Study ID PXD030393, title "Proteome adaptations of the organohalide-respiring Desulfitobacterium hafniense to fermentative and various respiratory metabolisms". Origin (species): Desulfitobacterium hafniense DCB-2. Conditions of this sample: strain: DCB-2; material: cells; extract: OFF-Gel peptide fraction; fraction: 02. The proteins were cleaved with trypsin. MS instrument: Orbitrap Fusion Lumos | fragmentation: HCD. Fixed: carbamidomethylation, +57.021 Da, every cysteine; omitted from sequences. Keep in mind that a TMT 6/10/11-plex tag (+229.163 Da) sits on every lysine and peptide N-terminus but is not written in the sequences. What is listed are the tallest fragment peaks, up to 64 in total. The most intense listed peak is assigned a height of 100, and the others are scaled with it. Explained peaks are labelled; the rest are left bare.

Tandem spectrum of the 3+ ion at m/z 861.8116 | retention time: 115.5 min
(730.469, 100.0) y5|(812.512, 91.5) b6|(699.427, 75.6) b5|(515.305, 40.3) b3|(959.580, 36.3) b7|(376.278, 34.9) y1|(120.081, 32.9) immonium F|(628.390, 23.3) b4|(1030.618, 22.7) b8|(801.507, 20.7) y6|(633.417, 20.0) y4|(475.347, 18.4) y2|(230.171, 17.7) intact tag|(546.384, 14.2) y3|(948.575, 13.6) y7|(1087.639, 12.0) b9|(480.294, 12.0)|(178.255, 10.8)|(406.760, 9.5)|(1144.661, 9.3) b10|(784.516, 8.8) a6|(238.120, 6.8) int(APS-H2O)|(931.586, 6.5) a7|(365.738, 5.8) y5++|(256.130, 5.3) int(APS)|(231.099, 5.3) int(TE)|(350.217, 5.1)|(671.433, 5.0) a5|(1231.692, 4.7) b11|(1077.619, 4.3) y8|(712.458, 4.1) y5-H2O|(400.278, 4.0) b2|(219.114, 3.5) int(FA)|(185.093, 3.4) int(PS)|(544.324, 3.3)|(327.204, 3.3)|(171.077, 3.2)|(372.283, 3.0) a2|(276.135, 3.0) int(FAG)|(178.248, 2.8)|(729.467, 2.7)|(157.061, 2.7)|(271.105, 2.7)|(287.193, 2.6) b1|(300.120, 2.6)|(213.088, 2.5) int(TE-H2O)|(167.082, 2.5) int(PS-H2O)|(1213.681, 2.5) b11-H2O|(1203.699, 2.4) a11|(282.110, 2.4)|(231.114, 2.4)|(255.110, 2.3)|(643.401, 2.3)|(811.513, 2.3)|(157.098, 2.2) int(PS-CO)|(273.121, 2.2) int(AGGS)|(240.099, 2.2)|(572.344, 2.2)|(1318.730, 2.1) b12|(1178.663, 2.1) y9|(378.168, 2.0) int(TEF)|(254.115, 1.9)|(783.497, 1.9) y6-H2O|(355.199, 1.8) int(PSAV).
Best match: GIDIALFAGGSSSTEFAPSAVK (99%)
Modifications: only the fixed ones
Elemental formula: C111[13C]8H189N25[15N]2O36
Calculated mass: 2582.3998 Da
Intensity explained: 90%
Source protein: Aspartate-semialdehyde dehydrogenase (asd, B8FQZ0)
Location: 63-84
Precursor neutral mass: 2582.413 Da
Order not shown by the fragments: none